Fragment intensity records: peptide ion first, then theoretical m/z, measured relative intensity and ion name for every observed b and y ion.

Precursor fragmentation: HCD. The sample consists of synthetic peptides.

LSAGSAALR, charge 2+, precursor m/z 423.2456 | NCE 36
-----
175.119 (49.0) "y1+"
201.123 (28.0) "b2+"
288.203 (8.0) "y2+"
359.240 (17.0) "y3+"
430.277 (20.0) "y4+"
517.309 (22.0) "y5+"
558.288 (2.0) "b7+"
574.331 (82.0) "y6+"
645.368 (100.0) "y7+"
732.400 (93.0) "y8+"
-----

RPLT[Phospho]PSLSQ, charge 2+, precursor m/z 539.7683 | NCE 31
-----
147.076 (84.0) "y1+"
234.108 (100.0) "y2+"
254.161 (49.0) "b2+"
347.193 (7.0) "y3+"
367.245 (14.0) "b3+"
548.259 (6.0) "b4+"
732.344 (12.0) "b6+"
845.428 (11.0) "b7+"
932.460 (8.0) "b8+"
-----

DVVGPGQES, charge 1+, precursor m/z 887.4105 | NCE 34
-----
106.050 (4.0) "y1+"
215.103 (21.0) "b2+"
235.092 (4.0) "y2+"
314.171 (5.0) "b3+"
363.151 (11.0) "y3+"
371.193 (6.0) "b4+"
420.173 (5.0) "y4+"
468.245 (1.0) "b5+"
517.225 (100.0) "y5+"
525.267 (2.0) "b6+"
574.247 (79.0) "y6+"
653.325 (4.0) "b7+"
673.315 (15.0) "y7+"
782.368 (2.0) "b8+"
-----

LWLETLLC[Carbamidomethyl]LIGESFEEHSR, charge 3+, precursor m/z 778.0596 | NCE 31
-----
175.119 (5.0) "y1+"
262.151 (9.0) "y2+"
300.171 (92.0) "b2+"
399.210 (13.0) "y3+"
413.255 (9.0) "b3+"
528.253 (12.0) "y4+"
539.233 (7.0) "y9++"
595.775 (3.0) "y10++"
657.295 (11.0) "y5+"
732.333 (11.0) "y12++"
756.429 (10.0) "b6+"
788.875 (13.0) "y13++"
804.363 (11.0) "y6+"
891.396 (31.0) "y7+"
895.941 (14.0) "y15++"
960.462 (12.0) "y16++"
1017.004 (25.0) "y17++"
1020.438 (17.0) "y8+"
1077.460 (100.0) "y9+"
1190.544 (40.0) "y10+"
1303.628 (16.0) "y11+"
1463.658 (22.0) "y12+"
-----

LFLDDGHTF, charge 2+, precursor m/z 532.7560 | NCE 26
-----
166.086 (7.0) "y1+"
261.160 (53.0) "b2+"
267.134 (2.0) "y2+"
374.244 (4.0) "b3+"
402.680 (4.0) "y7++"
404.193 (1.0) "y3+"
461.214 (3.0) "y4+"
476.214 (7.0) "y8++"
489.271 (1.0) "b4+"
576.241 (8.0) "y5+"
691.268 (34.0) "y6+"
798.378 (1.0) "b7+"
804.352 (100.0) "y7+"
951.421 (22.0) "y8+"
-----

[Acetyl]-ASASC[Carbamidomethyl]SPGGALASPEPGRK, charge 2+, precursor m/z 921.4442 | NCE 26
-----
147.113 (6.0) "y1+"
201.087 (15.0) "b2+"
272.124 (60.0) "b3+"
303.214 (3.0) "y2+"
359.156 (54.0) "b4+"
360.235 (4.0) "y3+"
457.288 (100.0) "y4+"
519.187 (5.0) "b5+"
541.801 (2.0) "y11++"
586.331 (5.0) "y5+"
606.219 (12.0) "b6+"
618.838 (59.0) "y13++"
662.354 (23.0) "y14++"
683.383 (74.0) "y6+"
742.370 (13.0) "y15++"
760.293 (3.0) "b8+"
770.416 (63.0) "y7+"
785.886 (22.0) "y16++"
817.315 (8.0) "b9+"
821.404 (10.0) "y17++"
841.453 (39.0) "y8+"
864.920 (23.0) "y18++"
888.352 (18.0) "b10+"
954.537 (28.0) "y9+"
1001.436 (7.0) "b11+"
1025.574 (10.0) "y10+"
1072.473 (6.0) "b12+"
1082.595 (9.0) "y11+"
1139.617 (13.0) "y12+"
1159.505 (3.0) "b13+"
1236.670 (90.0) "y13+"
1323.702 (25.0) "y14+"
1385.600 (2.0) "b15+"
1483.732 (9.0) "y15+"
1570.764 (8.0) "y16+"
-----

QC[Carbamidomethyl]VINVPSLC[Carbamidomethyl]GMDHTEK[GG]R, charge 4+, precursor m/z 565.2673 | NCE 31
-----
175.119 (4.0) "y1+"
289.096 (4.0) "b2+"
388.165 (12.0) "b3+"
392.707 (2.0) "y5++"
417.257 (5.0) "y2+"
501.249 (10.0) "b4+"
515.570 (54.0) "y12+++"
544.251 (8.0) "y8++"
546.299 (6.0) "y3+"
548.592 (2.0) "y13+++"
615.292 (37.0) "b5+"
624.266 (28.0) "y9++"
647.347 (9.0) "y4+"
680.808 (22.0) "y10++"
714.360 (11.0) "b6+"
724.324 (42.0) "y11++"
772.851 (100.0) "y12++"
784.406 (8.0) "y5+"
899.433 (7.0) "y6+"
1087.495 (6.0) "y8+"
1247.526 (3.0) "y9+"
-----

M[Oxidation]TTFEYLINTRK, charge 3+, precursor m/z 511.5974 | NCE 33
-----
147.113 (5.0) "y1+"
249.090 (14.0) "b2+"
259.656 (6.0) "y4++"
303.214 (3.0) "y2+"
316.198 (15.0) "y5++"
350.138 (2.0) "b3+"
372.740 (11.0) "y6++"
404.262 (13.0) "y3+"
454.272 (23.0) "y7++"
497.206 (2.0) "b4+"
518.305 (100.0) "y4+"
518.793 (24.0) "y8++"
592.327 (36.0) "y9++"
626.249 (9.0) "b5+"
631.389 (87.0) "y5+"
642.851 (30.0) "y10++"
693.375 (5.0) "y11++"
744.473 (32.0) "y6+"
789.312 (4.0) "b6+"
907.536 (22.0) "y7+"
1036.579 (13.0) "y8+"
1183.647 (3.0) "y9+"
-----

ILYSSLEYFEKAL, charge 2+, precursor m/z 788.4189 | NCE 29
-----
132.102 (8.0) "y1+"
203.139 (12.0) "y2+"
227.175 (100.0) "b2+"
331.234 (28.0) "y3+"
390.239 (14.0) "b3+"
460.277 (14.0) "y4+"
477.271 (6.0) "b4+"
564.303 (4.0) "b5+"
607.345 (19.0) "y5+"
675.335 (8.0) "y11++"
770.408 (25.0) "y6+"
806.429 (5.0) "b7+"
899.451 (18.0) "y7+"
969.493 (4.0) "b8+"
1012.535 (11.0) "y8+"
1099.567 (21.0) "y9+"
1116.561 (2.0) "b9+"
1186.599 (39.0) "y10+"
1245.604 (4.0) "b10+"
1349.662 (68.0) "y11+"
1444.736 (5.0) "b12+"
1462.746 (11.0) "y12+"
-----

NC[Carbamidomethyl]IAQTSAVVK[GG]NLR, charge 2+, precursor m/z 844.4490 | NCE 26
-----
275.081 (81.0) "b2+"
388.165 (94.0) "b3+"
402.246 (24.0) "y3+"
459.202 (50.0) "b4+"
587.261 (30.0) "b5+"
644.384 (31.0) "y4+"
743.452 (28.0) "y5+"
787.428 (46.0) "y13++"
842.521 (34.0) "y6+"
913.558 (40.0) "y7+"
1000.590 (69.0) "y8+"
1101.637 (79.0) "y9+"
1229.696 (77.0) "y10+"
1300.733 (100.0) "y11+"
1413.817 (38.0) "y12+"
-----